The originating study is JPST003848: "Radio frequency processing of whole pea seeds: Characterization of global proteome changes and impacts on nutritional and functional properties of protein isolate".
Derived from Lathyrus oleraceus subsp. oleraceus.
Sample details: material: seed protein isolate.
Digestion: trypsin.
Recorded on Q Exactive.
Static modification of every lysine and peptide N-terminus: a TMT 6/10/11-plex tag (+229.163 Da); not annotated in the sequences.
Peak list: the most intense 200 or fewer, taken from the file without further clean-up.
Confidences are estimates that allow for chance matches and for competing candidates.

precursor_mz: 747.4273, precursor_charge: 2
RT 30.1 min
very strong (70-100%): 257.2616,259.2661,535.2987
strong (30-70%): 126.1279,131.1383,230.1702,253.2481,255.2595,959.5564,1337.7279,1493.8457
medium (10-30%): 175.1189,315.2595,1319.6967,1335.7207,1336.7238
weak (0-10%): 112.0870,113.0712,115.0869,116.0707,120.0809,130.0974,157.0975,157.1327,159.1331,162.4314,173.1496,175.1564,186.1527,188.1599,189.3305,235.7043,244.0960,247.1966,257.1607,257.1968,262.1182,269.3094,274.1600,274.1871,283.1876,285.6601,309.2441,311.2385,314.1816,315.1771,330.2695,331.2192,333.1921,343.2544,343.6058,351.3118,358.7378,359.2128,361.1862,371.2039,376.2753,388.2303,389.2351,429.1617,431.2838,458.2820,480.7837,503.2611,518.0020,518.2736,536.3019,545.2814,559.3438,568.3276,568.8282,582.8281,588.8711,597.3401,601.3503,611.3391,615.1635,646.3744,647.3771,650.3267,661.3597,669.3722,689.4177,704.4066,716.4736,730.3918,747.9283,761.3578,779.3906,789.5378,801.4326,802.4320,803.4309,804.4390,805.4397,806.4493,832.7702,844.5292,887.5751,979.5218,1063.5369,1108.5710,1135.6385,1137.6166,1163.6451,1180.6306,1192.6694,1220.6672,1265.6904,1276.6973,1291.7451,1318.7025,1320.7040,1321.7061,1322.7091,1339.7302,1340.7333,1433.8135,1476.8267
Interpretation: EKQDFGGVR
Probability correct: 0.99
Other possibilities: none close
Modified residues: only the fixed ones
Molecular formula: C60[13C]8H110N16[15N]2O19
Calculated monoisotopic mass: 1492.8404 Da
Precursor mass error: -0.2 ppm
Matched intensity: 40%
Cleavages seen: 8 of 8
Species: Pisum sativum
Neutral mass: 1492.840 Da
Stretches of unproven order: none
Peak identities: [(112.0870, "R-NH3 immonium"), (120.0809, "F immonium"), (126.1279, "reporter ion"), (131.1383, "reporter ion"), (175.1189, "y1"), (230.1702, "tag ion"), (257.1607, "y2-NH3"), (262.1182, "FGG internal"), (274.1871, "y2"), (314.1816, "y3-NH3"), (331.2192, "a1"), (359.2128, "b1"), (361.1862, "FGGV internal"), (371.2039, "y4-NH3"), (388.2303, "y4"), (389.2351, "y4 isotope"), (518.2736, "y5-NH3"), (535.2987, "y5"), (536.3019, "y5 isotope"), (568.3276, "y8²⁺"), (601.3503, "KQD internal"), (650.3267, "y6"), (716.4736, "b2"), (761.3578, "y7-NH3"), (844.5292, "b3"), (959.5564, "b4"), (1135.6385, "y8"), (1163.6451, "b6"), (1192.6694, "a7"), (1220.6672, "b7"), (1493.8457, "p")]